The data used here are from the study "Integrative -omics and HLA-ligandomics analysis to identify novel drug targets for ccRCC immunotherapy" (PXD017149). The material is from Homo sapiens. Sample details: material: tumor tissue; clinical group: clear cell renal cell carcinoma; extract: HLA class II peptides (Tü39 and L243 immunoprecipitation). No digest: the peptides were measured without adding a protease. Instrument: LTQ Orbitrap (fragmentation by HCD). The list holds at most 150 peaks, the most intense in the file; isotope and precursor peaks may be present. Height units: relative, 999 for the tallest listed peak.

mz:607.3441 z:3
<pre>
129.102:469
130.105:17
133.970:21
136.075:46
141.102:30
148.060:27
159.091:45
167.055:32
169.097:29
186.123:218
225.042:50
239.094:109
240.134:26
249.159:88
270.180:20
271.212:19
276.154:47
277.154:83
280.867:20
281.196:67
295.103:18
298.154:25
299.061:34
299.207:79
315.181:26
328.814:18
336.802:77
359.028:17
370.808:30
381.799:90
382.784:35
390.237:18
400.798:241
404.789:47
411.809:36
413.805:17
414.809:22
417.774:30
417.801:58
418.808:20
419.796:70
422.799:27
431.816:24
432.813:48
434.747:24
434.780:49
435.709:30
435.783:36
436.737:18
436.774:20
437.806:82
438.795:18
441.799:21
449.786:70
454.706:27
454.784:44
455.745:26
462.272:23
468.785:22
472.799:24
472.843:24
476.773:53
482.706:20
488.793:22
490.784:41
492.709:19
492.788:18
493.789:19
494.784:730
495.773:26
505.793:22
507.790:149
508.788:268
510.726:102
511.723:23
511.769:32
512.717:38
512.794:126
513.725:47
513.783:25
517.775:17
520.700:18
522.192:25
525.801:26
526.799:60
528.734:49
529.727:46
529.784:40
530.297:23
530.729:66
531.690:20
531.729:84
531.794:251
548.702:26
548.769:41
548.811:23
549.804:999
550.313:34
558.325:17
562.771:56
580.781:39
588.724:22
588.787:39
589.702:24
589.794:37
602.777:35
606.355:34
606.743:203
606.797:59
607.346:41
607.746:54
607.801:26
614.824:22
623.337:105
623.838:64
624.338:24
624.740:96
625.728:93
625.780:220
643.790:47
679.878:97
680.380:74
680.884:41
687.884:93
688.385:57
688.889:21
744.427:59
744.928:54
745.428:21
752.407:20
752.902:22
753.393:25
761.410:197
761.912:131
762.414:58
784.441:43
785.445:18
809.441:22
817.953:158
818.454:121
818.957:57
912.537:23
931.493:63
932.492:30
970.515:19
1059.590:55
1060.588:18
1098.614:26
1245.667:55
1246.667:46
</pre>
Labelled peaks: 186.123 [b2] | 761.410 [y12^2+] | 817.953 [y13^2+] | 761.912 [y12^2+ iso1] | 818.454 [y13^2+ iso1] | 623.337 [y10^2+] | 679.878 [y11^2+] | 299.207 [b3] | 680.380 [y11^2+ iso1] | 281.196 [b3-H2O] | 623.838 [y10^2+ iso1] | 931.493 [y8] | 762.414 [y12^2+ iso2] | 818.957 [y13^2+ iso2] | 1059.590 [y9] | 1245.667 [y10] | 276.154 [y2] | 136.075 [imm(Y)] | 1246.667 [y10 iso1] | 159.091 [imm(W)] | 607.346 [parent^3+] | 680.884 [y11^2+ iso2] | 141.102 [b3-H2O^2+] | 932.492 [y8 iso1] | 169.097 [b2-NH3] | 148.060 [y1] | 624.338 [y10^2+ iso2] | 530.297 [y9^2+] | 462.272 [b4] | 809.441 [y13-NH3^2+] | 752.902 [y12-NH3^2+] | 614.824 [y10-NH3^2+] | 752.407 [y12-H2O^2+] | 271.212 [a3] | 1060.588 [y9 iso1] | 558.325 [b5-NH3]
Candidate sequences:
1. GKIYIWKGRKANEKE	near certain, 99%
Modified residues: none
Formula: C83H134N24O22
Protein: Macrophage-capping protein (CAPG, P40121)
Residues: 291-305
Species: Homo sapiens
Measured neutral mass: 1819.010 Da
Stretches of unproven order: G1-K2, G8-E13